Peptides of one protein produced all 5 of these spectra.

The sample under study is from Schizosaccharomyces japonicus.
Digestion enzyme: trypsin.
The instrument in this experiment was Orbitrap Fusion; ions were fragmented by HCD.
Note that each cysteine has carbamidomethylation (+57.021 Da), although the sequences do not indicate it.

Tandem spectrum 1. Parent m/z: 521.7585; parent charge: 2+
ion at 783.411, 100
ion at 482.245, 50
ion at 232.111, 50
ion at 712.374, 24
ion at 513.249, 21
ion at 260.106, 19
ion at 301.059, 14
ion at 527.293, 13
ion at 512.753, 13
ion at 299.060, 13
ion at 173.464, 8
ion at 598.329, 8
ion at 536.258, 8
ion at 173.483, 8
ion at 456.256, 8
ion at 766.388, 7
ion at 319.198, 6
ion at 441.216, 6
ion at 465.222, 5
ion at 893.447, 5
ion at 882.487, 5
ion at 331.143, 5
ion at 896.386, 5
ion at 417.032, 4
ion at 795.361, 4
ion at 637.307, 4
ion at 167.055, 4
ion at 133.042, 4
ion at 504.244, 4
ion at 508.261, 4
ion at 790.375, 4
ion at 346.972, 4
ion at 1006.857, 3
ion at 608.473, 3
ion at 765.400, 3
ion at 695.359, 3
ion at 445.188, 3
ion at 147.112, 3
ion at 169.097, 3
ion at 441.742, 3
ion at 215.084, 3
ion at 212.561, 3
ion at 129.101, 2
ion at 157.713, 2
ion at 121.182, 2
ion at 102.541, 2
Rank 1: CVANAAHATK (prob. 99%)
Assignments:
  129.10 y1-H2O
  133.04 a1
  147.11 y1
  232.11 a2
  260.11 b2
  319.20 y3
  331.14 b3
  441.74 y9 2+
  445.19 b4
  456.26 y4
  512.75 precursor-H2O 2+
  513.25 precursor-NH3 2+
  527.29 y5
  598.33 y6
  712.37 y7
  765.40 y8-H2O
  766.39 y8-NH3
  783.41 y8
  795.36 b8
  882.49 y9

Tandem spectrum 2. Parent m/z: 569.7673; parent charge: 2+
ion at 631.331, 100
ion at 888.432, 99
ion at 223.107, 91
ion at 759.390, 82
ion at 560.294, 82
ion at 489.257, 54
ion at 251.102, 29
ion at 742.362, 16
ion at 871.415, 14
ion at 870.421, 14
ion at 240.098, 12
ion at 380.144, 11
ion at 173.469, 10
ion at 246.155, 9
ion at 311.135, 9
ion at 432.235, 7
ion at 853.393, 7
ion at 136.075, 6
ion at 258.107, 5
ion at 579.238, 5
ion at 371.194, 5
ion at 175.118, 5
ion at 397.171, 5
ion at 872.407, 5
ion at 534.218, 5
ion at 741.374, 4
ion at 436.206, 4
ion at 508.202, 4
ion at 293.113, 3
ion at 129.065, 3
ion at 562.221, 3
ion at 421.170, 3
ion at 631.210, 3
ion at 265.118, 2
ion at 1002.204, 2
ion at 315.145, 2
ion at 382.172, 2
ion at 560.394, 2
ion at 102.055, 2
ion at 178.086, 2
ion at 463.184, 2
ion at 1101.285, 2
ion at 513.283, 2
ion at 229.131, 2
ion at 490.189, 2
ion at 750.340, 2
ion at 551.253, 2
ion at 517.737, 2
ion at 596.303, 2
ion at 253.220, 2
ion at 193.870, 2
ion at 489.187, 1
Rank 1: SYEQAAGWAR (prob. 99%)
Assignments:
  102.06 imm(E)
  129.07 int(AG)
  136.08 imm(Y)
  175.12 y1
  223.11 a2
  229.13 y2-NH3
  240.10 int(EQ-H2O)
  246.16 y2
  251.10 b2
  258.11 int(EQ)
  265.12 int(YE-CO)
  293.11 int(YE)
  315.15 int(AGW)
  380.14 b3
  421.17 int(YEQ)
  432.24 y3
  436.21 y8-NH3 2+
  489.26 y4
  490.19 b4-H2O
  508.20 b4
  517.74 y9-NH3 2+
  560.29 y5
  579.24 b5
  631.33 y6
  742.36 y7-NH3
  759.39 y7
  870.42 y8-H2O
  888.43 y8

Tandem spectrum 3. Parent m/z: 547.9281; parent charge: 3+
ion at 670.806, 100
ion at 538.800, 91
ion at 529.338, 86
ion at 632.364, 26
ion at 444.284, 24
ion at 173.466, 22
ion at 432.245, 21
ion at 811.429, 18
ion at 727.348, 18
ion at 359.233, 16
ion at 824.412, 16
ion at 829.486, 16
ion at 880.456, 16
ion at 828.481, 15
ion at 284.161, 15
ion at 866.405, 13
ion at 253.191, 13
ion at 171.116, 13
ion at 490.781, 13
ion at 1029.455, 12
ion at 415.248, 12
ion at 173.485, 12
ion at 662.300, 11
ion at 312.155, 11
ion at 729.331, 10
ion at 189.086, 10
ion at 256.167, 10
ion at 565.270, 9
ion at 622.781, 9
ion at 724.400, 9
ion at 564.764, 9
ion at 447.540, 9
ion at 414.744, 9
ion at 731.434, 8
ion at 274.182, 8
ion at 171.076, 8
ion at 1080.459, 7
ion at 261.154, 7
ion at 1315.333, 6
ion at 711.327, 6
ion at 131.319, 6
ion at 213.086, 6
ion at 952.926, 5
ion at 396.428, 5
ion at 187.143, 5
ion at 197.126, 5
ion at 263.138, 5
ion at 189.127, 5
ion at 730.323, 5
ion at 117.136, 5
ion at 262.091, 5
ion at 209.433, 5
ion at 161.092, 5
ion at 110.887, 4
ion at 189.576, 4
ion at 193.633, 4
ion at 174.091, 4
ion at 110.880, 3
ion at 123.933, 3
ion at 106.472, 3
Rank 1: STLPDVYHAMHENK (prob. 99%)
Assignments:
  161.09 a2
  171.08 b2-H2O
  189.09 b2
  261.15 y2
  284.16 b3-H2O
  312.16 int(PDV)
  447.54 y11 3+
  564.76 y9 2+
  565.27 y9 2+ isotope
  662.30 y11-NH3 2+
  670.81 y11 2+
  711.33 y6-H2O
  727.35 y12 2+
  729.33 y6
  866.41 y7
  1029.46 y8

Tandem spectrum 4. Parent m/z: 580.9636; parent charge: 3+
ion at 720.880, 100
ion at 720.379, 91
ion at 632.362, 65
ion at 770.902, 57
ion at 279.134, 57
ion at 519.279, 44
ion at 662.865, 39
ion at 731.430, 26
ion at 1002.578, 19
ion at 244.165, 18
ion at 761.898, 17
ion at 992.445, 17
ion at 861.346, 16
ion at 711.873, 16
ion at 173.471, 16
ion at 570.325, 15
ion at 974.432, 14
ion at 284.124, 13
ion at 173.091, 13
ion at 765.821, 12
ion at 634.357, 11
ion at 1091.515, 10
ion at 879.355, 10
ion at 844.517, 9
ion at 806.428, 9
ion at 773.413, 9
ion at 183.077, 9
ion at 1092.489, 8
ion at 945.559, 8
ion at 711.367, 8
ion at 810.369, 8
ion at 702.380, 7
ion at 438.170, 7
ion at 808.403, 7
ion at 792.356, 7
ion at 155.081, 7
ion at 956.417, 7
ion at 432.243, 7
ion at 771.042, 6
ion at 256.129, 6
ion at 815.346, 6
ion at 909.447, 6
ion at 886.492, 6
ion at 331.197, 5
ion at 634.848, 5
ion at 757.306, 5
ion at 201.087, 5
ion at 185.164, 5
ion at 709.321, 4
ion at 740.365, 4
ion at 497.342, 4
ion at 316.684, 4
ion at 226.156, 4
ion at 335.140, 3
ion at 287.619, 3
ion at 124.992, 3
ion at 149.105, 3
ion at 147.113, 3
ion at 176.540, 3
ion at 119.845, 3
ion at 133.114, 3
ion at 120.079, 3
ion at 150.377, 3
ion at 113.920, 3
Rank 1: EATN(deam)GGAHGTLVLSTSPK (prob. 99%)
Assignments:
  147.11 y1
  173.09 a2
  183.08 b2-H2O
  201.09 b2
  226.16 y2-H2O
  244.17 y2
  284.12 b3-H2O
  316.68 y6 2+
  331.20 y3
  432.24 y4
  519.28 y5
  570.33 y11 2+
  632.36 y6
  634.36 y13 2+
  662.87 y14 2+
  711.37 y15-H2O 2+
  711.87 y15-NH3 2+
  720.38 y15 2+
  720.88 y15 2+ isotope
  731.43 y7
  740.37 b16-H2O 2+
  761.90 y16-H2O 2+
  770.90 y16 2+
  806.43 y17 2+
  844.52 y8
  879.36 b10-H2O
  945.56 y9
  992.45 b11-H2O
  1002.58 y10
  1091.52 b12-H2O
  1092.49 b12-NH3

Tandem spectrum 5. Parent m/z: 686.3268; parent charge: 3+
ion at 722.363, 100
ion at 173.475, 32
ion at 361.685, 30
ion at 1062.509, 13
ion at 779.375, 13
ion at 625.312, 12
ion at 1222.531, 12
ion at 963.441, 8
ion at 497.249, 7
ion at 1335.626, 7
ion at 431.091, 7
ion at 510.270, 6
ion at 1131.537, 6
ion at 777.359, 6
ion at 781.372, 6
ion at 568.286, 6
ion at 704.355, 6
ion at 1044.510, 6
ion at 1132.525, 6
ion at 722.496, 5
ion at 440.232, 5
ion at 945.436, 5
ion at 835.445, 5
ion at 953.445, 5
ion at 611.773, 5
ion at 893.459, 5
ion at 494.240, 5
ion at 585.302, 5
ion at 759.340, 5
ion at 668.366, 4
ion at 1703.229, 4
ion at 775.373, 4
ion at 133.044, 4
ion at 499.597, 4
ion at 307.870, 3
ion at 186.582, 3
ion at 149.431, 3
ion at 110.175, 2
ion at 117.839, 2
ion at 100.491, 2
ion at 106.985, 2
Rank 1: EAGVHPGEWVCIPGAGGGLGH (prob. 99%)
Assignments:
  133.04 imm(C(cam))
  361.69 y9 2+
  440.23 y5
  494.24 b5
  497.25 y6
  568.29 y7
  611.77 b11 2+
  625.31 y8
  722.36 y9
  759.34 b8-H2O
  777.36 b8
  835.45 y10
  945.44 b9-H2O
  963.44 b9
  1062.51 b10
  1222.53 b11
  1335.63 b12

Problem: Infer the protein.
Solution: alcohol dehydrogenase (SJAG_01414, B6K422).

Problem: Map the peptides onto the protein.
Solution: CVANAAHATK (132-141), EAGVHPGEWVCIPGAGGGLGH (167-187), EATNGGAHGTLVLSTSPK (236-253), SYEQAAGWAR (254-263), STLPDVYHAMHENK (326-339).

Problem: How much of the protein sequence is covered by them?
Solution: They cover 21% of the protein, 73 of its 350 residues.